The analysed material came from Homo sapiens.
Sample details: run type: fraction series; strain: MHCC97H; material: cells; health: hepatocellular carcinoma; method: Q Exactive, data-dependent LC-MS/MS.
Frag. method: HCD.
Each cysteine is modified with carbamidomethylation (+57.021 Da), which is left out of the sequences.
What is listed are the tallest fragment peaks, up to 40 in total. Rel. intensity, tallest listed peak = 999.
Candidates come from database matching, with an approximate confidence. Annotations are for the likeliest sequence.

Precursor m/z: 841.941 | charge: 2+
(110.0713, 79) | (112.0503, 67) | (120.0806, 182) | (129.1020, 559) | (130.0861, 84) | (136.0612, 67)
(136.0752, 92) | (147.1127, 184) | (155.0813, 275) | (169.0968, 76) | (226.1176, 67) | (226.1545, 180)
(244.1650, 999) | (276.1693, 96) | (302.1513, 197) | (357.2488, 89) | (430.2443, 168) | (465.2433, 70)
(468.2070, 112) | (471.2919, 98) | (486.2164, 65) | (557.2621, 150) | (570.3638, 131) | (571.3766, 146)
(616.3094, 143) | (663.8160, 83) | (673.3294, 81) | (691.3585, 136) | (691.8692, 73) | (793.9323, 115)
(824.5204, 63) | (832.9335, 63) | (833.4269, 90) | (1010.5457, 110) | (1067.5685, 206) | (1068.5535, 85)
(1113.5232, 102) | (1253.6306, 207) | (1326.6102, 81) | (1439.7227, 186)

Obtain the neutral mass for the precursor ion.
Multiplying (m/z − 1.00728) by 2 gives a neutral mass of 1681.867 Da.

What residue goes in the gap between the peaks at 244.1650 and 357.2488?
Delta = 113.0838; match: leucine or isoleucine (L/I) (residue mass 113.0841).

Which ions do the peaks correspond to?
147.1127: y1 +K, 244.1650: y2 +P, 357.2488: y3 +L, 471.2919: y4 +N, 570.3638: y5 +V, 1010.5457: y9, 1067.5685: y10 +G, 1253.6306: y12 +GE, 691.3585: y13²⁺ +K, 155.0813: b2 +PG, 302.1513: b3 +F, 430.2443: b4 +K, 616.3094: b6 +GE, 673.3294: b7 +G, 1113.5232: b11, 557.2621: b11²⁺, 1326.6102: b13 +VN, 663.8160: b13²⁺, 1439.7227: b14 +L, 129.1020: y1-H2O, 130.0861: y1-NH3, 226.1545: y2-H2O, 832.9335: precursor-H2O²⁺, 833.4269: precursor-NH3²⁺, 276.1693: int(FK), 120.0806: Imm-F

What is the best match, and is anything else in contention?
PGFKGEGPEVDVNLPK, 0.99

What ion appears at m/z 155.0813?
m/z 155.0813 is due to b2, that is, the first 2 residues (PG), charge 1+.

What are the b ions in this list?
b2, b3, b4, b6, b7, b11, b13 and b14.

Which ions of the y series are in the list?
y1, y2, y3, y4, y5, y9, y10, y12 and y13.